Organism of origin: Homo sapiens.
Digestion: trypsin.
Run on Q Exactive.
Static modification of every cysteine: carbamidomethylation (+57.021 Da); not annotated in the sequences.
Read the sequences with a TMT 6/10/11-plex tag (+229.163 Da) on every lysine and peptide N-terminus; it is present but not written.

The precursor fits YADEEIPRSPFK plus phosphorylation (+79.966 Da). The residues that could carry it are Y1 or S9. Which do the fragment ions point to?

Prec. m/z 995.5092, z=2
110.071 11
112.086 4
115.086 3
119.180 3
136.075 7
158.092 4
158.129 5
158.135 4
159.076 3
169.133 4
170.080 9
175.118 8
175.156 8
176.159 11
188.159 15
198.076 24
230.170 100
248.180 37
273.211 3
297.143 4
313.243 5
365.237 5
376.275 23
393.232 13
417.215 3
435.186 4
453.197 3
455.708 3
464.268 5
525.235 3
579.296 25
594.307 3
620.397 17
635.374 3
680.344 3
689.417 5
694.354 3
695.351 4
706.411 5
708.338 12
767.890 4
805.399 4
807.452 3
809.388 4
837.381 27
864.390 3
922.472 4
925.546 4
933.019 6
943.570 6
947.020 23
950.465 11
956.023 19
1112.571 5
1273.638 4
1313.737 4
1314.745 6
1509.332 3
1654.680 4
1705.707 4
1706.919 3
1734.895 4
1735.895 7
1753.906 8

The assignment to S9 agrees with b1 at 393.232, b3 at 579.296 and b5 at 837.381, while the assignment to Y1 does not. The site is S9, and the peptide is written YADEEIPRS(ph)PFK.

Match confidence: secure
Marked peaks: 376.275 is y1, 620.397 is y3, 393.232 is b1, 464.268 is b2, 579.296 is b3, 708.338 is b4, 837.381 is b5, 950.465 is b6, 689.417 is y4-H3PO4, 1313.737 is y9-H3PO4, 365.237 is a1, 680.344 is a4, 809.388 is a5, 922.472 is a6, 112.086 is imm(R-NH3), 136.075 is imm(Y), 230.170 is whole tag, 1314.745 is y9-H3PO4 isotope